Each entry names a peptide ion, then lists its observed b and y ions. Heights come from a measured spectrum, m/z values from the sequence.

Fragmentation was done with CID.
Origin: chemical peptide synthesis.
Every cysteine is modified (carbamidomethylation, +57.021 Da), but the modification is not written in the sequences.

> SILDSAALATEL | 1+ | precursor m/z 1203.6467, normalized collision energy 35
> 362.19 -> 0.08 (y_3)
> 429.23 -> 0.72 (b_4)
> 433.23 -> 0.96 (y_4)
> 516.27 -> 0.48 (b_5)
> 546.31 -> 0.70 (y_5)
> 587.30 -> 1.44 (b_6)
> 617.35 -> 1.22 (y_6)
> 658.34 -> 6.18 (b_7)
> 688.39 -> 1.33 (y_7)
> 771.42 -> 15.56 (b_8)
> 775.42 -> 1.35 (y_8)
> 842.46 -> 26.49 (b_9)
> 890.45 -> 1.32 (y_9)
> 943.51 -> 45.73 (b_10)
> 1003.53 -> 2.27 (y_10)
> 1072.55 -> 100.00 (b_11)
> 1116.61 -> 1.20 (y_11)

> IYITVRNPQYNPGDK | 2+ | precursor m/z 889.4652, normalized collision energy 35
> 262.14 -> 1.16 (y_2)
> 277.15 -> 3.68 (b_2)
> 319.16 -> 2.52 (y_3)
> 390.24 -> 1.44 (b_3)
> 411.19 -> 0.31 (y_7(2+))
> 416.21 -> 51.51 (y_4)
> 479.28 -> 0.65 (b_8(2+))
> 491.29 -> 2.01 (b_4)
> 530.26 -> 16.25 (y_5)
> 543.31 -> 1.70 (b_9(2+))
> 590.35 -> 2.41 (b_5)
> 594.79 -> 2.47 (y_10(2+))
> 624.84 -> 2.63 (b_10(2+))
> 644.33 -> 5.62 (y_11(2+))
> 681.86 -> 1.15 (b_11(2+))
> 693.32 -> 13.62 (y_6)
> 694.85 -> 13.28 (y_12(2+))
> 730.39 -> 2.66 (b_12(2+))
> 746.46 -> 18.52 (b_6)
> 751.39 -> 10.82 (y_13(2+))
> 816.41 -> 6.44 (b_14(2+))
> 821.38 -> 3.79 (y_7)
> 832.92 -> 9.95 (y_14(2+))
> 860.50 -> 34.42 (b_7)
> 918.43 -> 21.66 (y_8)
> 957.55 -> 2.94 (b_8)
> 1032.47 -> 12.38 (y_9)
> 1085.61 -> 22.14 (b_9)
> 1188.58 -> 10.50 (y_10)
> 1248.67 -> 44.95 (b_10)
> 1287.64 -> 5.68 (y_11)
> 1362.72 -> 100.00 (b_11)
> 1388.69 -> 8.03 (y_12)
> 1459.77 -> 0.32 (b_12)
> 1501.78 -> 2.10 (y_13)
> 1516.79 -> 3.19 (b_13)
> 1631.82 -> 13.81 (b_14)
> 1664.84 -> 0.09 (y_14)

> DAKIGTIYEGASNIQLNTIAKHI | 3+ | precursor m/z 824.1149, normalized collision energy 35
> 243.14 -> 0.51 (b_5(2+))
> 269.16 -> 4.64 (y_2)
> 291.19 -> 0.16 (y_5(2+))
> 315.17 -> 1.82 (b_3)
> 350.21 -> 1.78 (b_7(2+))
> 397.26 -> 3.73 (y_3)
> 398.74 -> 0.38 (y_7(2+))
> 428.25 -> 11.87 (b_4)
> 455.28 -> 3.94 (y_8(2+))
> 468.29 -> 5.69 (y_4)
> 485.27 -> 2.92 (b_5)
> 496.26 -> 4.14 (b_9(2+))
> 519.31 -> 2.08 (y_9(2+))
> 560.29 -> 1.54 (b_11(2+))
> 581.38 -> 3.52 (y_5)
> 586.32 -> 5.32 (b_6)
> 660.83 -> 4.51 (b_13(2+))
> 676.39 -> 6.90 (y_12(2+))
> 682.42 -> 8.29 (y_6)
> 699.40 -> 13.13 (b_7)
> 717.37 -> 12.08 (b_14(2+))
> 740.42 -> 20.10 (y_14(2+))
> 781.40 -> 26.56 (b_15(2+))
> 796.47 -> 31.71 (y_7)
> 862.47 -> 4.33 (b_8)
> 886.47 -> 22.03 (y_16(2+))
> 894.96 -> 2.66 (b_17(2+))
> 909.55 -> 7.91 (y_8)
> 943.01 -> 17.76 (y_17(2+))
> 945.48 -> 28.00 (b_18(2+))
> 991.51 -> 8.40 (b_9)
> 993.54 -> 9.08 (y_18(2+))
> 1002.03 -> 13.39 (b_19(2+))
> 1022.05 -> 100.00 (y_19(2+))
> 1037.54 -> 10.86 (b_20(2+))
> 1037.61 -> 10.86 (y_9)
> 1048.53 -> 5.32 (b_10)
> 1078.59 -> 29.42 (y_20(2+))
> 1101.59 -> 2.87 (b_21(2+))
> 1119.57 -> 5.58 (b_11)
> 1142.64 -> 5.46 (y_21(2+))
> 1150.69 -> 3.49 (y_10)
> 1170.12 -> 6.54 (b_22(2+))
> 1178.16 -> 3.33 (y_22(2+))
> 1206.60 -> 2.51 (b_12)
> 1264.74 -> 1.76 (y_11)
> 1320.64 -> 2.96 (b_13)
> 1351.77 -> 2.38 (y_12)
> 1422.81 -> 1.05 (y_13)
> 1433.73 -> 0.84 (b_14)
> 1479.83 -> 0.73 (y_14)
> 1561.79 -> 0.75 (b_15)
> 1608.87 -> 0.36 (y_15)
> 1771.93 -> 0.15 (y_16)
> 1889.96 -> 0.40 (b_18)

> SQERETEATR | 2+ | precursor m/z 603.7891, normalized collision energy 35
> 175.12 -> 12.25 (y_1)
> 216.10 -> 8.02 (b_2)
> 276.17 -> 12.15 (y_2)
> 289.15 -> 1.94 (y_5(2+))
> 345.14 -> 3.24 (b_3)
> 347.20 -> 53.42 (y_3)
> 366.17 -> 1.93 (b_6(2+))
> 430.69 -> 11.50 (b_7(2+))
> 431.72 -> 60.40 (y_7(2+))
> 466.21 -> 7.79 (b_8(2+))
> 476.25 -> 9.19 (y_4)
> 496.24 -> 8.25 (y_8(2+))
> 501.24 -> 29.66 (b_4)
> 516.73 -> 12.99 (b_9(2+))
> 560.27 -> 37.77 (y_9(2+))
> 577.29 -> 100.00 (y_5)
> 630.28 -> 14.62 (b_5)
> 706.34 -> 36.47 (y_6)
> 731.33 -> 8.93 (b_6)
> 860.37 -> 66.89 (b_7)
> 862.44 -> 3.42 (y_7)
> 931.41 -> 33.84 (b_8)
> 1032.46 -> 34.96 (b_9)

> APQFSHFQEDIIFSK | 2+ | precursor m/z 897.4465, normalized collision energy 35
> 297.16 -> 2.15 (b_3)
> 381.21 -> 52.25 (y_3)
> 408.20 -> 0.33 (b_7(2+))
> 426.23 -> 0.70 (y_7(2+))
> 444.22 -> 8.78 (b_4)
> 472.22 -> 0.72 (b_8(2+))
> 494.30 -> 29.93 (y_4)
> 531.26 -> 8.02 (b_5)
> 536.75 -> 2.65 (b_9(2+))
> 563.79 -> 0.98 (y_9(2+))
> 594.26 -> 27.29 (b_10(2+))
> 607.38 -> 58.20 (y_5)
> 632.32 -> 12.42 (y_10(2+))
> 650.80 -> 32.54 (b_11(2+))
> 668.32 -> 22.36 (b_6)
> 675.84 -> 6.00 (y_11(2+))
> 707.34 -> 9.14 (b_12(2+))
> 722.41 -> 23.14 (y_6)
> 749.37 -> 35.64 (y_12(2+))
> 780.88 -> 5.34 (b_13(2+))
> 813.40 -> 44.14 (y_13(2+))
> 815.38 -> 36.52 (b_7)
> 824.39 -> 8.16 (b_14(2+))
> 851.45 -> 19.98 (y_7)
> 861.93 -> 70.31 (y_14(2+))
> 943.44 -> 15.62 (b_8)
> 979.51 -> 33.72 (y_8)
> 1072.48 -> 22.66 (b_9)
> 1126.58 -> 76.86 (y_9)
> 1187.51 -> 75.93 (b_10)
> 1263.64 -> 69.38 (y_10)
> 1300.60 -> 64.11 (b_11)
> 1350.67 -> 64.79 (y_11)
> 1413.68 -> 100.00 (b_12)
> 1497.74 -> 56.79 (y_12)
> 1560.75 -> 44.60 (b_13)
> 1625.80 -> 7.49 (y_13)
> 1647.78 -> 10.35 (b_14)

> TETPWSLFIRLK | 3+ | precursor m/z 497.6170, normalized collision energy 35
> 147.11 -> 0.16 (y_1)
> 208.65 -> 0.21 (y_3(2+))
> 231.10 -> 20.02 (b_2)
> 260.20 -> 0.18 (y_2)
> 332.15 -> 4.04 (b_3)
> 338.73 -> 1.31 (y_5(2+))
> 395.27 -> 1.04 (y_6(2+))
> 416.30 -> 0.89 (y_3)
> 429.20 -> 0.03 (b_4)
> 438.79 -> 0.99 (y_7(2+))
> 529.38 -> 1.42 (y_4)
> 531.83 -> 0.99 (y_8(2+))
> 580.35 -> 49.27 (y_9(2+))
> 615.28 -> 0.07 (b_5)
> 616.33 -> 0.51 (b_10(2+))
> 630.88 -> 100.00 (y_10(2+))
> 676.45 -> 1.23 (y_5)
> 695.40 -> 9.47 (y_11(2+))
> 702.31 -> 0.21 (b_6)
> 789.53 -> 0.19 (y_6)
> 815.39 -> 0.29 (b_7)
> 876.57 -> 0.36 (y_7)
> 962.46 -> 0.04 (b_8)

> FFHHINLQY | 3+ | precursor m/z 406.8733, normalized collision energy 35
> 182.08 -> 11.65 (y_1)
> 216.61 -> 0.05 (b_3(2+))
> 285.13 -> 0.09 (b_4(2+))
> 295.14 -> 0.15 (b_2)
> 310.14 -> 0.33 (y_2)
> 341.68 -> 0.12 (b_5(2+))
> 394.21 -> 0.07 (y_6(2+))
> 398.70 -> 3.05 (b_6(2+))
> 423.22 -> 0.17 (y_3)
> 432.20 -> 0.04 (b_3)
> 455.24 -> 12.92 (b_7(2+))
> 462.74 -> 0.20 (y_7(2+))
> 519.27 -> 100.00 (b_8(2+))
> 536.27 -> 0.08 (y_8(2+))
> 537.27 -> 0.28 (y_4)
> 569.26 -> 0.10 (b_4)
> 650.35 -> 0.05 (y_5)
> 682.35 -> 0.12 (b_5)
> 796.39 -> 0.06 (b_6)
> 909.47 -> 0.10 (b_7)
> 924.47 -> 0.03 (y_7)

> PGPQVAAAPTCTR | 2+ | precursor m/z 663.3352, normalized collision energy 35
> 252.13 -> 0.57 (b_3)
> 276.17 -> 1.26 (y_2)
> 353.17 -> 0.85 (y_6(2+))
> 380.19 -> 18.59 (b_4)
> 424.21 -> 0.75 (y_8(2+))
> 436.20 -> 2.74 (y_3)
> 479.26 -> 36.62 (b_5)
> 537.24 -> 1.49 (y_4)
> 550.30 -> 23.54 (b_6)
> 586.30 -> 45.24 (y_11(2+))
> 614.81 -> 2.30 (y_12(2+))
> 621.34 -> 21.40 (b_7)
> 634.30 -> 100.00 (y_5)
> 692.37 -> 29.05 (b_8)
> 705.33 -> 44.85 (y_6)
> 776.37 -> 58.98 (y_7)
> 789.43 -> 1.07 (b_9)
> 847.41 -> 94.19 (y_8)
> 890.47 -> 0.87 (b_10)
> 946.48 -> 32.84 (y_9)
> 1050.50 -> 1.30 (b_11)
> 1074.54 -> 3.31 (y_10)
> 1151.55 -> 1.33 (b_12)
> 1171.59 -> 0.89 (y_11)
> 1228.61 -> 1.66 (y_12)

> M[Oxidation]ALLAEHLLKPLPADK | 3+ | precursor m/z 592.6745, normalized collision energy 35
> 219.08 -> 9.27 (b_2)
> 262.14 -> 0.45 (y_2)
> 272.16 -> 0.07 (y_5(2+))
> 320.69 -> 0.79 (y_6(2+))
> 332.16 -> 16.10 (b_3)
> 333.18 -> 2.46 (y_3)
> 384.73 -> 1.40 (y_7(2+))
> 391.70 -> 0.74 (b_7(2+))
> 430.23 -> 3.66 (y_4)
> 441.28 -> 0.46 (y_8(2+))
> 445.25 -> 3.17 (b_4)
> 448.24 -> 1.05 (b_8(2+))
> 497.82 -> 1.47 (y_9(2+))
> 504.78 -> 0.39 (b_9(2+))
> 516.29 -> 1.14 (b_5)
> 543.31 -> 0.59 (y_5)
> 566.35 -> 9.73 (y_10(2+))
> 568.83 -> 0.71 (b_10(2+))
> 617.35 -> 0.31 (b_11(2+))
> 630.87 -> 7.77 (y_11(2+))
> 640.37 -> 14.87 (y_6)
> 645.33 -> 0.55 (b_6)
> 666.39 -> 51.03 (y_12(2+))
> 673.90 -> 0.80 (b_12(2+))
> 722.93 -> 100.00 (y_13(2+))
> 757.94 -> 0.59 (b_14(2+))
> 768.46 -> 3.18 (y_7)
> 779.47 -> 73.63 (y_14(2+))
> 782.39 -> 0.91 (b_7)
> 814.99 -> 15.65 (y_15(2+))
> 815.46 -> 15.65 (b_15(2+))
> 881.55 -> 2.40 (y_8)
> 895.47 -> 1.12 (b_8)
> 994.63 -> 0.78 (y_9)
> 1008.55 -> 6.22 (b_9)
> 1131.69 -> 0.17 (y_10)
> 1136.65 -> 0.57 (b_10)
> 1260.73 -> 0.06 (y_11)
> 1331.77 -> 0.07 (y_12)
> 1346.79 -> 0.05 (b_12)

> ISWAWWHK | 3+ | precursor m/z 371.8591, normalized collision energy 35
> 147.11 -> 14.01 (y_1)
> 201.12 -> 9.61 (b_2)
> 284.17 -> 3.91 (y_2)
> 328.67 -> 9.04 (y_4(2+))
> 364.19 -> 9.28 (y_5(2+))
> 387.20 -> 1.09 (b_3)
> 457.23 -> 43.04 (y_6(2+))
> 470.25 -> 5.78 (y_3)
> 484.23 -> 10.29 (b_7(2+))
> 500.74 -> 100.00 (y_7(2+))
> 644.32 -> 5.57 (b_5)
> 656.33 -> 5.62 (y_4)
> 727.37 -> 3.17 (y_5)
> 830.40 -> 0.09 (b_6)